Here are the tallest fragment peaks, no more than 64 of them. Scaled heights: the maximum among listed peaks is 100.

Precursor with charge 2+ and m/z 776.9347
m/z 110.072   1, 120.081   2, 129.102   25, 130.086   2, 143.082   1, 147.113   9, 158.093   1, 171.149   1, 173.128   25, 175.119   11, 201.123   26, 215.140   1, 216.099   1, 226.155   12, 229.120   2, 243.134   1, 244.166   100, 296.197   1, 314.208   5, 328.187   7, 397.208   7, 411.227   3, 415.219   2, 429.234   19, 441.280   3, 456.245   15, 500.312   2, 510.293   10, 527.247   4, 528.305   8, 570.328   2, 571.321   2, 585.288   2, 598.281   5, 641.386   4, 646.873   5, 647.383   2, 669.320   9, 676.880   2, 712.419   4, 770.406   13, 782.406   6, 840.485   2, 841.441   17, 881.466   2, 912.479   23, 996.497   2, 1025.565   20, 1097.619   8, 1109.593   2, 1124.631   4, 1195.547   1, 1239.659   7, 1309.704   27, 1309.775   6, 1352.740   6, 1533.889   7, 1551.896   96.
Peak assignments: 147.113: y1+; 244.166: y2+; 456.245: y4+; 585.288: y5+; 770.406: y7+; 841.441: y8+; 912.479: y9+; 1025.565: y10+; 1124.631: y11+; 1239.659: y12+; 1352.740: y13+; 676.880: y13++; 201.123: b2+; 314.208: b3+; 429.234: b4+; 528.305: b5+; 641.386: b6+; 712.419: b7+; 840.485: b9+; 1097.619: b11+; 1309.704: b13+; 129.102: y1-H2O+; 130.086: y1-NH3+; 226.155: y2-H2O+; 296.197: b3-H2O+; 411.227: b4-H2O+; 510.293: b5-H2O+; 173.128: a2+; 500.312: a5+; 143.082: int AA; 229.120: int LD; 328.187: int LDV
Possible peptides:
  SILDVLAAGKEPDPK (0.99)
Mods: none | Mass error: +2.6 ppm | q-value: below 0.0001 | Protein: Glyoxylate reductase (gyaR, A0A060HI62) | Protein positions: 307-321 | Taxon: Nitrososphaera viennensis | Measured neutral mass: 1551.855 Da

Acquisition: Organism: Nitrososphaera viennensis EN76. The proteins underwent trypsin digestion. Spectra from Q Exactive Plus. Charge deconvolution was applied to those fragments whose charge was readable.